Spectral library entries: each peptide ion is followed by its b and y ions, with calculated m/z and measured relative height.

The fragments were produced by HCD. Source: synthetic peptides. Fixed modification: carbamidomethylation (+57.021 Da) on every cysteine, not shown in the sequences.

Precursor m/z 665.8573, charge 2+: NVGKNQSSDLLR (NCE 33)
175.119[16] y1
214.119[28] b2
271.140[7] b3
288.203[4] y2
399.235[4] b4
401.287[27] y3
465.717[1] b9^2
466.743[1] y8^2
513.278[7] b5
516.314[5] y4
530.791[20] y9^2
559.302[61] y10^2
603.346[12] y5
608.836[17] y11^2
641.337[2] b6
690.378[38] y6
818.437[32] y7
930.428[3] b9
932.480[100] y8
1043.512[2] b10
1060.575[13] y9
1117.596[73] y10
1216.664[1] y11

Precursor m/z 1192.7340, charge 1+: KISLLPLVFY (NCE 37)
182.081[17] y1
242.186[71] b2
329.150[100] y2
329.218[48] b3
428.218[8] y3
442.302[100] b4
555.386[81] b5
638.355[25] y5
652.439[36] b6
765.523[24] b7
864.592[14] b8

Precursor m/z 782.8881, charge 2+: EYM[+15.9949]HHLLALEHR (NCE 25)
175.119[28] y1
312.178[57] y2
441.220[31] y3
554.305[48] y4
563.317[37] y9^2
636.835[51] y10^2
738.426[78] y6
827.350[52] b6
851.510[61] y7
940.435[28] b7
988.569[100] y8
1125.628[40] y9

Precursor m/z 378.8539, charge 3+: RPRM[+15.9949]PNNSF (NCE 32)
166.086[100] y1
205.635[18] b3^2
253.118[14] y2
254.161[13] b2
279.152[37] b4^2
384.700[75] b6^2
441.722[94] b7^2
485.238[12] b8^2

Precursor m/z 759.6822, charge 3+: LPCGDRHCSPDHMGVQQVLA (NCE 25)
203.139[31] y2
211.144[3] b2
302.207[2] y3
498.711[2] b8^2
542.227[3] b9^2
543.223[4] b5
648.266[4] b11^2
699.324[2] b6
716.796[9] b12^2
782.316[6] b13^2
810.827[7] b14^2
836.383[2] b7
860.361[18] b15^2
924.390[49] b16^2
988.420[100] b17^2
1033.951[2] y18^2
1037.954[70] b18^2
1083.446[3] b9
1094.496[2] b19^2
1295.526[4] b11

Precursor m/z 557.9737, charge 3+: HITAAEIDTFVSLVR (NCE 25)
175.119[9] y1
251.150[7] b2
274.187[13] y2
287.190[3] y5^2
312.161[9] b6^2
352.198[1] b3
360.724[8] y6^2
368.703[12] b7^2
387.271[13] y3
411.248[7] y7^2
423.235[5] b4
426.217[8] b8^2
468.761[1] y8^2
474.303[88] y4
476.740[24] b9^2
494.272[17] b5
550.275[4] b10^2
573.372[100] y5
599.809[4] b11^2
623.315[89] b6
643.325[5] b12^2
720.440[45] y6
736.399[22] b7
821.488[27] y7
851.426[30] b8
936.515[25] y8
952.473[23] b9
1049.599[2] y9
1099.542[10] b10

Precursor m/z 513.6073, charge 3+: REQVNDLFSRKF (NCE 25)
166.086[15] y1
207.608[2] b3^2
225.645[1] y3^2
257.143[3] b4^2
269.161[4] y4^2
286.151[4] b2
294.181[3] y2
314.164[8] b5^2
342.695[28] y5^2
371.678[38] b6^2
399.237[49] y6^2
414.210[32] b3
428.220[6] b7^2
450.282[4] y3
456.751[11] y7^2
501.754[1] b8^2
513.278[47] b4
537.314[52] y4
563.306[1] y9^2
623.320[6] b10^2
627.321[11] b5
627.336[11] y10^2
684.383[100] y5
687.368[27] b11^2
691.857[1] y11^2
742.348[93] b6
797.467[10] y6
855.432[20] b7
912.494[9] y7
1002.500[1] b8
1026.537[4] y8

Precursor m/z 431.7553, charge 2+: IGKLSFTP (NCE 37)
116.071[100] y1
171.113[3] b2
217.118[9] y2
299.208[6] b3
412.292[4] b4
499.324[1] b5
646.392[2] b6
747.440[1] b7
749.419[1] y7

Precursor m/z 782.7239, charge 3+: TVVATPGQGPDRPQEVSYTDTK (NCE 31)
147.113[14] y1
201.123[67] b2
248.160[30] y2
300.192[23] b3
363.187[6] y3
371.229[13] b4
464.235[8] y4
472.277[5] b5
627.298[4] y5
662.331[2] y11^2
714.330[10] y6
768.370[6] y13^2
796.881[11] y14^2
813.399[4] y7
860.910[3] y15^2
889.421[11] y16^2
937.948[100] y17^2
988.471[24] y18^2
1023.990[26] y19^2
1073.524[31] y20^2
1167.553[4] y10
1323.654[4] y11

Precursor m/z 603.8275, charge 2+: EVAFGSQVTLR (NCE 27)
175.119[5] y1
229.118[23] b2
288.203[4] y2
300.155[17] b3
352.208[1] y6^2
380.719[1] y7^2
389.251[11] y3
447.224[2] b4
454.253[11] y8^2
488.319[10] y4
489.772[6] y9^2
504.245[1] b5
539.306[1] y10^2
616.378[10] y5
703.410[20] y6
719.336[1] b7
760.431[100] y7
907.500[51] y8
978.537[64] y9

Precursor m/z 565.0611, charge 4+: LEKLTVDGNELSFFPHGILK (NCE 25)
147.113[9] y1
187.144[9] y3^2
243.134[21] b2
260.197[7] y2
284.184[3] y5^2
332.711[15] y6^2
342.718[4] b6^2
349.199[3] y9^3
371.229[4] b3
386.894[4] y10^3
400.232[16] b7^2
406.245[22] y7^2
428.742[3] b8^2
430.302[4] y4
467.922[3] y12^3
479.779[23] y8^2
484.313[5] b4
485.764[9] b9^2
523.295[100] y9^2
525.272[5] y14^3
550.285[32] b10^2
558.295[4] y15^3
567.361[10] y5
579.837[78] y10^2
585.361[10] b5
606.827[4] b11^2
644.358[18] y11^2
650.343[5] b12^2
664.414[62] y6
672.370[16] y18^3
684.429[8] b6
701.380[7] y12^2
704.377[4] b19^3
715.384[15] y19^3
729.891[14] y13^2
787.404[20] y14^2
797.412[5] b14^2
799.456[8] b7
811.482[19] y7
856.477[6] b8
958.551[7] y8
970.520[5] b9
1045.583[10] y9
1099.563[10] b10

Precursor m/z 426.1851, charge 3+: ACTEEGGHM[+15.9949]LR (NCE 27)
175.119[9] y1
232.075[21] b2
343.674[19] y6^2
408.195[23] y7^2
472.716[12] y8^2
523.240[100] y9^2
603.255[34] y10^2
686.340[20] y6
815.383[23] y7

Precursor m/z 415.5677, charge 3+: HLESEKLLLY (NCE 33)
182.081[100] y1
251.150[47] b2
419.227[22] b7^2
467.225[9] b4
475.769[13] b8^2
596.267[14] b5
724.362[21] b6
837.446[11] b7